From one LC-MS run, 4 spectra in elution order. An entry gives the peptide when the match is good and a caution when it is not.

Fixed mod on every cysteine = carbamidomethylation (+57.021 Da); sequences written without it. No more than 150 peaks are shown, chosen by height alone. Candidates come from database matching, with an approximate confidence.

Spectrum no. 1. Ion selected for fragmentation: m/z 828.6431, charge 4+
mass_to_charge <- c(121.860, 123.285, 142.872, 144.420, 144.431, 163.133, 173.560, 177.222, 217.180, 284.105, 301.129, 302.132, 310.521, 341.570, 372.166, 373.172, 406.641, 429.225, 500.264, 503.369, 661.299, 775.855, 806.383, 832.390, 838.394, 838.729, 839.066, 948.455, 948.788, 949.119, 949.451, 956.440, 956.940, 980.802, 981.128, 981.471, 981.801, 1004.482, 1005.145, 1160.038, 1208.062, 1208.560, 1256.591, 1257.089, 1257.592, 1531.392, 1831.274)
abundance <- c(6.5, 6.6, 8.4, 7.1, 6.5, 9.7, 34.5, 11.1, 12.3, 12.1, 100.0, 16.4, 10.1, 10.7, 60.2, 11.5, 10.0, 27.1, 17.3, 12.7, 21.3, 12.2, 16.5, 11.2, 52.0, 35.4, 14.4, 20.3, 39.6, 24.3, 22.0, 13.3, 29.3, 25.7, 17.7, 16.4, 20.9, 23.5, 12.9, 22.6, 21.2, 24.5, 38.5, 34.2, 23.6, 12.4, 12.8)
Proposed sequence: YHAPPPHPPPAHTPHQHHQQQMVSGGNNGR 60%
Identified fragments: y7 661.30 | y17^2+ 956.44 | y22^2+ 1208.06 | y23^2+ +P 1256.59 | y26^3+ +PPH 948.46 | y27^3+ +P 980.80 | y28^3+ +A 1004.48 | b2 +YH 301.13 | b3 +A 372.17 | internal PPPH 429.23 | internal PPPAH 500.26 | b2 iso1 302.13 | b3 iso1 373.17 | y26^3+ iso1 948.79 | y26^3+ iso2 949.12 | y26^3+ iso3 949.45 | y17^2+ iso1 956.94 | y22^2+ iso1 1208.56 | y23^2+ iso1 1257.09 | y23^2+ iso2 1257.59

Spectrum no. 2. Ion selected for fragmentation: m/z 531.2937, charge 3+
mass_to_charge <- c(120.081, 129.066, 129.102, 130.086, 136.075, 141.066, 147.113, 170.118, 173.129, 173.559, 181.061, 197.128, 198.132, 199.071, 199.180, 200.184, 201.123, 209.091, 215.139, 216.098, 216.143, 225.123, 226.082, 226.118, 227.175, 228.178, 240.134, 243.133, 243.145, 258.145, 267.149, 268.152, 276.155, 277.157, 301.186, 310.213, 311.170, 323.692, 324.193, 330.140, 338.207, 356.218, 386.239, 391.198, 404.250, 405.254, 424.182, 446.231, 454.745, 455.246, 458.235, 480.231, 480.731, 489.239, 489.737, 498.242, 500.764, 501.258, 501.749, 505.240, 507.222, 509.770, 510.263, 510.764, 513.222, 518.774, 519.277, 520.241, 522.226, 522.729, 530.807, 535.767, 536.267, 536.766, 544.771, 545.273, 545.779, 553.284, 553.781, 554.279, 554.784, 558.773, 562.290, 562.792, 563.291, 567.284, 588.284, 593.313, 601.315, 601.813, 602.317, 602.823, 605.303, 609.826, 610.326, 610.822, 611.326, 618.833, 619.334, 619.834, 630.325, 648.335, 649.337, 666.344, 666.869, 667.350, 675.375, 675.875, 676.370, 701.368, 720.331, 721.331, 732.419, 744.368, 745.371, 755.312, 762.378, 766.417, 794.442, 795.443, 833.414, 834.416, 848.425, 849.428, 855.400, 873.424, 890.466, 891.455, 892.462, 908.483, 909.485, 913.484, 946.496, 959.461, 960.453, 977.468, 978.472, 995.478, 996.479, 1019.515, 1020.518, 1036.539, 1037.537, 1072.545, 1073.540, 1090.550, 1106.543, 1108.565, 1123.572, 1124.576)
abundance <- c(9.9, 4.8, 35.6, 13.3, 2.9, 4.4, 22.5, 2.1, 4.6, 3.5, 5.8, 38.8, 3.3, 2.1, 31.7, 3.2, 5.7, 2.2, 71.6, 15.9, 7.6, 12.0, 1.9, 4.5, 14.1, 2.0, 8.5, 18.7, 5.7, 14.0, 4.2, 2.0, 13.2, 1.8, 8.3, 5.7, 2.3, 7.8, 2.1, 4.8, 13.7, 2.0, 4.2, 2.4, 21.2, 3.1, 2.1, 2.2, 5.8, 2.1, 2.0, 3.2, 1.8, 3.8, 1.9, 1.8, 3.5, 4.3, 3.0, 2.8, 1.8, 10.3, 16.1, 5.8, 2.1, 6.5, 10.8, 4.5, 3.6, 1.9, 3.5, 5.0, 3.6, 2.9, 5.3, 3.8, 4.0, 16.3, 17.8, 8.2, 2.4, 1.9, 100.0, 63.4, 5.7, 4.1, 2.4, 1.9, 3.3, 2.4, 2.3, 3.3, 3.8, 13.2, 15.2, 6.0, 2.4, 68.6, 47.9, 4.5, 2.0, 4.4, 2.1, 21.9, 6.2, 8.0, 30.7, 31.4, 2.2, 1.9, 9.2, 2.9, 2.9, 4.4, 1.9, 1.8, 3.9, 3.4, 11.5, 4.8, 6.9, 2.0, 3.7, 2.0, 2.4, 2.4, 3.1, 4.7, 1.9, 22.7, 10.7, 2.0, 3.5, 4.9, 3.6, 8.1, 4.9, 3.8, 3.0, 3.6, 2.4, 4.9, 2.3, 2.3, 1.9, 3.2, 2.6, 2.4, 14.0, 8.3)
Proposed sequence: ELLLSQNKFDKEK 99%
Bonds covered: 11 of 12
Identified fragments: y1 +K 147.11 | y2 +E 276.16 | y3 +K 404.25 | y4 +D 519.28 | y5 +F 666.34 | y6 +K 794.44 | y7 +N 908.48 | y7^2+ 454.75 | y8 +Q 1036.54 | y8^2+ 518.77 | y9 +S 1123.57 | y9^2+ 562.29 | y10^2+ +L 618.83 | y11^2+ +L 675.38 | b2 +EL 243.13 | b3 +L 356.22 | y1-18 129.10 | y1-17 130.09 | y2-18 258.15 | y3-18 386.24 | y5-18 648.34 | y7-18 890.47 | y7-17 891.46 | y7-17^2+ 446.23 | y8-17 1019.52 | y8-18^2+ 509.77 | y8-17^2+ 510.26 | y9-17 1106.54 | y9-18^2+ 553.28 | y9-17^2+ 553.78 | y10-18^2+ 609.83 | b2-18 225.12 | b3-18 338.21 | a2 215.14 | internal LS-28 173.13 | internal LL-28 199.18 | internal LS 201.12 | internal SQ 216.10 | internal LL 227.18 | internal NK 243.15 | internal SQN 330.14 | internal KFD 391.20 | internal SQNK 458.24 | internal NKFD 505.24 | internal FDKE 520.24 | Imm-F 120.08 | internal LL-28 iso1 200.18 | a2 iso1 216.14 | internal LL iso1 228.18 | y2 iso1 277.16 | y3 iso1 405.25 | y7^2+ iso1 455.25 | y8-17^2+ iso1 510.76 | y9-17^2+ iso1 554.28 | y9-17^2+ iso2 554.78 | y9^2+ iso1 562.79 | y9^2+ iso2 563.29 | y10-18^2+ iso1 610.33 | y10^2+ iso1 619.33 | y10^2+ iso2 619.83 | y5-18 iso1 649.34 | y5 iso1 667.35 | y11^2+ iso1 675.88 | y6 iso1 795.44 | y7-17 iso1 892.46 | y7 iso1 909.49 | y8-17 iso1 1020.52 | y8 iso1 1037.54 | y9 iso1 1124.58

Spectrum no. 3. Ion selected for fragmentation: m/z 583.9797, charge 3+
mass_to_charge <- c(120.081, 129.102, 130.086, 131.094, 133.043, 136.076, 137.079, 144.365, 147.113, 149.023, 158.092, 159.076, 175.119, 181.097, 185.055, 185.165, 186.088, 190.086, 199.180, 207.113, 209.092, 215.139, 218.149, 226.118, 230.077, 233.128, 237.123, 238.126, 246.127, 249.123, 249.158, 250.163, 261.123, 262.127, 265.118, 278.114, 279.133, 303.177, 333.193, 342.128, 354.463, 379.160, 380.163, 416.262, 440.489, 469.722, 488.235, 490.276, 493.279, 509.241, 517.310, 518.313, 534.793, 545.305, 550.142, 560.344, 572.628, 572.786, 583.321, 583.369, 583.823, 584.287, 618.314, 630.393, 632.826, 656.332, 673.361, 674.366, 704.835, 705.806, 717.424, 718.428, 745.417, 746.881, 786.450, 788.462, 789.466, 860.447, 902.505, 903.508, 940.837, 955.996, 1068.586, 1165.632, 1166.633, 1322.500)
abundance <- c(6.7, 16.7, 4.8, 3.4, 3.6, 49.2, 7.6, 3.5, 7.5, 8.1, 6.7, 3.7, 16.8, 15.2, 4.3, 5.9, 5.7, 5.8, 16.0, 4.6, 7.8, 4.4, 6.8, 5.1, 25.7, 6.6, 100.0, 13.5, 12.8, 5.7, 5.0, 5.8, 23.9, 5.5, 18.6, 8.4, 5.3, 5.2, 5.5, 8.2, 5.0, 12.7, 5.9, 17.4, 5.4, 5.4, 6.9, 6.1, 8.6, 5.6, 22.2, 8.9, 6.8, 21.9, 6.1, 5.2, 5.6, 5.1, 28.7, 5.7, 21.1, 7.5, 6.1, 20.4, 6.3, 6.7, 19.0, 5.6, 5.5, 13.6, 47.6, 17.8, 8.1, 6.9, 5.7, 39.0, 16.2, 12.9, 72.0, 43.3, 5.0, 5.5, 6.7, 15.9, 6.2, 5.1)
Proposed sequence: DNINKPPANLQEGLAR 99%
Bonds covered: 8 of 15
Identified fragments: y1 +R 175.12 | y4 +GLA 416.26 | y5 +E 545.31 | y6 +Q 673.36 | y7 +L 786.45 | y10 +PAN 1068.59 | y10^2+ 534.79 | y11 +P 1165.63 | b2 +DN 230.08 | y1-17 158.09 | y6-17 656.33 | y6 iso1 674.37 | y11 iso1 1166.63

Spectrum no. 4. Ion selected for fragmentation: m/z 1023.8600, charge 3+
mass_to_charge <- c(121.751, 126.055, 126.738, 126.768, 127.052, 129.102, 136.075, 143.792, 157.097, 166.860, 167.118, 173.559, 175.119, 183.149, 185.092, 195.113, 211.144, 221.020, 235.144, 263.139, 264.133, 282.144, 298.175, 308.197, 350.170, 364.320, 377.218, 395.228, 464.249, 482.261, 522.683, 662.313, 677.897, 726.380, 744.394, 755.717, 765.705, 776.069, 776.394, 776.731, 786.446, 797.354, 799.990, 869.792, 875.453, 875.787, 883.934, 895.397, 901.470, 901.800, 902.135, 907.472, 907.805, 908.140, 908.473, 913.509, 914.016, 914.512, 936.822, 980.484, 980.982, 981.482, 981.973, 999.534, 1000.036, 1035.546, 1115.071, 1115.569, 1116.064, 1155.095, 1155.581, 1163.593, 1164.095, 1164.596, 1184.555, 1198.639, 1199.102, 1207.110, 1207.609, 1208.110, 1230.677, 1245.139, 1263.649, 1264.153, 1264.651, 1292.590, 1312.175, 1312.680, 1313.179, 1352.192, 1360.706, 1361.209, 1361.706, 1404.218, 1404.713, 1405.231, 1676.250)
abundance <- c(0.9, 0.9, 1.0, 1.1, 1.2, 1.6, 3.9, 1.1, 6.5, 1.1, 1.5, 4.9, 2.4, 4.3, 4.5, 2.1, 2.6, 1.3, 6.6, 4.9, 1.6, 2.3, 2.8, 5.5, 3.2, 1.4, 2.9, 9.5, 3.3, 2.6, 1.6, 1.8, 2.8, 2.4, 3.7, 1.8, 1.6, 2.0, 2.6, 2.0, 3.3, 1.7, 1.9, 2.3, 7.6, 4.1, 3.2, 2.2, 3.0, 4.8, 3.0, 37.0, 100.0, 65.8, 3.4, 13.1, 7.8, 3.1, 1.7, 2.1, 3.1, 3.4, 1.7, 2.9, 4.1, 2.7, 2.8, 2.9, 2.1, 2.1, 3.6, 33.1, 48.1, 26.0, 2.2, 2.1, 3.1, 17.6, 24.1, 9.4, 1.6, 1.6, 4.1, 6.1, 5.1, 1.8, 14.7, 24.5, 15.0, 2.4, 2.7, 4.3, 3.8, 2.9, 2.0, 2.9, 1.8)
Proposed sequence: VYSPPLSPCAGDTQLERPTTLPSSLLNR 90%
Bonds covered: 12 of 27
Identified fragments: y1 +R 175.12 | y7 786.45 | y12^2+ 677.90 | y16^2+ 913.51 | y18^2+ +GD 999.53 | y20^2+ +CA 1115.07 | y21^2+ +P 1163.59 | y22^2+ +S 1207.11 | y23^2+ +L 1263.65 | y24^2+ +P 1312.18 | y25^2+ +P 1360.71 | y25^3+ 907.47 | y26^2+ +S 1404.22 | b2 +VY 263.14 | b3 +S 350.17 | b7 744.39 | y25-17^2+ 1352.19 | b7-18 726.38 | a2 235.14 | internal SPP-18 264.13 | internal SPP 282.14 | internal PLS 298.18 | internal PPL 308.20 | internal SPPL 395.23 | Imm-Y 136.08 | y25^3+ iso1 907.81 | y25^3+ iso2 908.14 | y25^3+ iso3 908.47 | y16^2+ iso1 914.02 | y16^2+ iso2 914.51 | y18^2+ iso1 1000.04 | y20^2+ iso1 1115.57 | y20^2+ iso2 1116.06 | y21^2+ iso1 1164.10 | y21^2+ iso2 1164.60 | y22^2+ iso1 1207.61 | y22^2+ iso2 1208.11 | y23^2+ iso1 1264.15 | y23^2+ iso2 1264.65 | y24^2+ iso1 1312.68 | y24^2+ iso2 1313.18 | y25^2+ iso1 1361.21 | y25^2+ iso2 1361.71 | y26^2+ iso1 1404.71

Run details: For digestion, trypsin was used. MS/MS acquired on Orbitrap Fusion.